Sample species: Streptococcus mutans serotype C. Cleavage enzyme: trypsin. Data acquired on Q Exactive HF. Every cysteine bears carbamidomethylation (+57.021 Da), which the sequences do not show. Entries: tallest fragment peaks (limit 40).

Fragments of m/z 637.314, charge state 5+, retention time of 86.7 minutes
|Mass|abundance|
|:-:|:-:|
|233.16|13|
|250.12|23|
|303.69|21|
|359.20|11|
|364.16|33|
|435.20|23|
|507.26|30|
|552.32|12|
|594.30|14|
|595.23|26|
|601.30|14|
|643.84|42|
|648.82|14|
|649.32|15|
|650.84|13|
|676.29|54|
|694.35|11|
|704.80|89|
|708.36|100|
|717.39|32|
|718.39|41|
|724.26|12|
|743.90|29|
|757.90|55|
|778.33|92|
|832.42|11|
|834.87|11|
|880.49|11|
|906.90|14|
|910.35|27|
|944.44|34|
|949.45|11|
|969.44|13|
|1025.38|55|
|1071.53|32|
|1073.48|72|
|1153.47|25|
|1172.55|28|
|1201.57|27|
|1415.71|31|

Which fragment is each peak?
{"364.16": "y3 +CGK", "435.20": "y4 +A", "595.23": "y5 +C", "910.35": "y7 +WE", "1025.38": "y8 +D", "1153.47": "y9 +K", "676.29": "y11++ +PT", "704.80": "y12++ +G", "778.33": "y13++ +F", "834.87": "y14++ +I", "643.84": "b11++", "1415.71": "b12 +E", "708.36": "b12++", "757.90": "b13++ +V"}

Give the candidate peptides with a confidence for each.
TLKPEREGLFDEVIFGPTKDWECACGK (almost certain, 99%)